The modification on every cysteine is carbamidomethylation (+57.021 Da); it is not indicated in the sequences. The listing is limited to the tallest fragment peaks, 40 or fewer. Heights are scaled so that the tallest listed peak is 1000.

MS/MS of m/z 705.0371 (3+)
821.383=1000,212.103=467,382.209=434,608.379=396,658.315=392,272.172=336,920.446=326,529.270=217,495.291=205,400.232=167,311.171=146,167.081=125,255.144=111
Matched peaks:
212.103,b2+
255.144,y2-NH3+
272.172,y2+
311.171,b3+
382.209,b4+
400.232,y4+
495.291,b5+
529.270,y5+
608.379,b6+
658.315,y6+
821.383,y7+
920.446,y8+
Rank 1: NPVAIILSGGPSSVYEEGAPR (0.99)
Calculated mass: 2112.0851 Da
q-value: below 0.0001
Protein: Glutamine-hydrolyzing GMP synthase (guaA, A0ACD4B9A3)
Location: 52-72
Order not shown by the fragments: N1-P2, L7-S13, G18-A19, P20-R21

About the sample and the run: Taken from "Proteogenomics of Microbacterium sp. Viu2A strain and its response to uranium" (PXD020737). Biological source: Microbacterium sp. Enzyme used for proteolysis: trypsin. Mass spectrometer: Q Exactive HF.